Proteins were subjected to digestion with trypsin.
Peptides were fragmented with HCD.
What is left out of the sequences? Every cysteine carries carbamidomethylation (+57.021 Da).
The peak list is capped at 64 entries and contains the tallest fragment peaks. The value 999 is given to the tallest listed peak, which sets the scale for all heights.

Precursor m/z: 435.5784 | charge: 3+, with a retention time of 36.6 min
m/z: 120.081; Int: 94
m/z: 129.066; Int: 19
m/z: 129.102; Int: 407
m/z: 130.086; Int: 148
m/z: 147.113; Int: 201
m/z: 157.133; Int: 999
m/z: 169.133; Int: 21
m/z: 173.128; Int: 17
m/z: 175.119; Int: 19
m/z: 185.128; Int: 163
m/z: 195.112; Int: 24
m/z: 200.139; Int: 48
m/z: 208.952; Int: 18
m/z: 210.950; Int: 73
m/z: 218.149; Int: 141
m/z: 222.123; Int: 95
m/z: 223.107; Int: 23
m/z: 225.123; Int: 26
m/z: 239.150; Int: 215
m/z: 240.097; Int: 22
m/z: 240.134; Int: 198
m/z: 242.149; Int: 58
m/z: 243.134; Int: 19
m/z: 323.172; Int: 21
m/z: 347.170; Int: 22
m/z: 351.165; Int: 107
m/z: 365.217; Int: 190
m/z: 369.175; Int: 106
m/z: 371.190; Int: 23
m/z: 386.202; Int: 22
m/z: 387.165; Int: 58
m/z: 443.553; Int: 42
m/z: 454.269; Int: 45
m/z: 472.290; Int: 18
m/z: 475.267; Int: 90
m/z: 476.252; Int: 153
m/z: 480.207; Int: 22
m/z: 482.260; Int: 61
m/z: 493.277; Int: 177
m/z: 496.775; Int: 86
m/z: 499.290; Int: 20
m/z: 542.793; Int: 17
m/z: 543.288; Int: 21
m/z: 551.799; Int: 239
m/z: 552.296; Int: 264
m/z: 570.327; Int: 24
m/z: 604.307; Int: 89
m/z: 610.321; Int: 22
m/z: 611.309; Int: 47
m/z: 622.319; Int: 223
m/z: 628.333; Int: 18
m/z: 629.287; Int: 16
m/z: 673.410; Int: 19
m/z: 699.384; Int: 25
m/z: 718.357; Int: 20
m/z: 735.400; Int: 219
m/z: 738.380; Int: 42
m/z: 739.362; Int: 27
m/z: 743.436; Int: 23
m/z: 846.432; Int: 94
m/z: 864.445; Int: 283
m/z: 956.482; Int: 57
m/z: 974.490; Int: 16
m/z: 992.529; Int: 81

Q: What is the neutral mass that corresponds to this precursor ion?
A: 1303.713 Da, the result of (m/z minus 1.00728) times 3.

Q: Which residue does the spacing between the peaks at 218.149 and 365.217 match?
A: Spacing 147.068 -> phenylalanine (F), residue mass 147.068.

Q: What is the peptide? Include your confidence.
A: ALQKELEQFAK, 0.99

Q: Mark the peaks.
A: 120.081: Imm-F | 129.102: y1-H2O | 130.086: y1-NH3 | 147.113: y1 | 157.133: a2 | 185.128: b2 | 200.139: y2-H2O | 218.149: y2 | 225.123: internal EL-H2O | 242.149: internal LQ | 243.134: internal EL | 347.170: internal QFA | 365.217: y3 | 371.190: internal LEQ | 386.202: internal QKE | 475.267: y4-H2O | 476.252: y4-NH3 | 493.277: y4 | 496.775: y8++ | 499.290: internal LQKE | 551.799: y9-H2O++ | 552.296: y9-H2O++ iso1 | 570.327: b5 | 604.307: y5-H2O | 622.319: y5 | 735.400: y6 | 846.432: y7-H2O | 864.445: y7